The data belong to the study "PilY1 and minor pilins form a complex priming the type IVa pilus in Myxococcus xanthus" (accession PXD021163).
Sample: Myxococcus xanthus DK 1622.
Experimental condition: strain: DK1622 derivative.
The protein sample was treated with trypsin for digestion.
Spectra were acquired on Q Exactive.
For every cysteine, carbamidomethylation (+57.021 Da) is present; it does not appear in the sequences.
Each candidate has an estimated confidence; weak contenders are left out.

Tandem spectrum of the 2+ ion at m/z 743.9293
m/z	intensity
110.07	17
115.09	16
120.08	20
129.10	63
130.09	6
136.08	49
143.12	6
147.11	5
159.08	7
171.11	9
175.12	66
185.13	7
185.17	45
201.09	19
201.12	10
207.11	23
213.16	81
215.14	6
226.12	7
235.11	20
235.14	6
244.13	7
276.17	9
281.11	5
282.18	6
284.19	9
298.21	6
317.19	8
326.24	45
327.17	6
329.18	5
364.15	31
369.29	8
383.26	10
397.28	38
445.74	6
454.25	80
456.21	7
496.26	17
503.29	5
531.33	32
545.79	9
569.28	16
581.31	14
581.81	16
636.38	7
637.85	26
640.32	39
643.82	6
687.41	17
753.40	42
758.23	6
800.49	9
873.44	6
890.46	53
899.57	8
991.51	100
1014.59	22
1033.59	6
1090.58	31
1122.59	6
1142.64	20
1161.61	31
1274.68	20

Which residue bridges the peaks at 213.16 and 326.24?
The gap amounts to 113.08; the matching residue is leucine or isoleucine (L/I) at residue mass 113.08.

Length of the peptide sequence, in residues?
14 residues.

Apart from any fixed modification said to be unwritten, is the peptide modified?
No modifications to list.

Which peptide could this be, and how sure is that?
* VLLAVTHLADHAAR (99%)

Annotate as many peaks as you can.
110.07 is immonium H, 143.12 is int(AV-CO), 171.11 is int(AV), 175.12 is y1, 185.13 is int(LA), 185.17 is a2, 201.12 is int(VT), 213.16 is b2, 284.19 is int(LAV), 298.21 is int(LLA), 317.19 is y3, 326.24 is b3, 369.29 is a4, 397.28 is b4, 445.74 is y8++, 454.25 is y4, 496.26 is y9++, 545.79 is y10++, 569.28 is y5, 581.31 is y11++, 581.81 is y11++ 13C, 637.85 is y12++, 640.32 is y6, 753.40 is y7, 873.44 is y8-NH3, 890.46 is y8, 991.51 is y9, 1090.58 is y10, 1161.61 is y11, 1274.68 is y12